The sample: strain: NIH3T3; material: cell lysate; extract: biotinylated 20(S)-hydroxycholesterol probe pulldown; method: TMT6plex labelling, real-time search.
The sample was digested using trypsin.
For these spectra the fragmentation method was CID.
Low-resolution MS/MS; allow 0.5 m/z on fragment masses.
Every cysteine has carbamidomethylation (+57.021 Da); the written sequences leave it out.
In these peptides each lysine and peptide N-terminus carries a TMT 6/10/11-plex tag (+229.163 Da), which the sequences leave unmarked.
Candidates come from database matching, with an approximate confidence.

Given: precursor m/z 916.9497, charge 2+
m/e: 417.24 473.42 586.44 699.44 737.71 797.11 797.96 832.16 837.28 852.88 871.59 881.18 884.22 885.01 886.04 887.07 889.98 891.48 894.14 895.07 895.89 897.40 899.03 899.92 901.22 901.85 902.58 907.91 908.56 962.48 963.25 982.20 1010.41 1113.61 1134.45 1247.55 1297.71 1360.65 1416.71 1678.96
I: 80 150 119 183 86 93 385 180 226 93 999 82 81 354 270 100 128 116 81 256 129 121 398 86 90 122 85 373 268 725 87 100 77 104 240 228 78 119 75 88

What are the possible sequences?
NELLGDAGNSSENQR (99%)

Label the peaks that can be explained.
ion	m/z
y3	417.24
b2	473.42
b3	586.44
b4	699.44
b6	871.59
y8	891.48
p-H2O²⁺	907.91
y9	962.48
b9	1113.61
y11	1134.45
y12	1247.55
y13	1360.65
b12	1416.71

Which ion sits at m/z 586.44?
Ion: b3. m/z: 586.44. Corresponds to the first 3 residues (NEL), charge 1+.

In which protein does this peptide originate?
Vesicle transport through interaction with t-SNAREs homolog 1A (Vti1a, O89116), residues 101 to 115.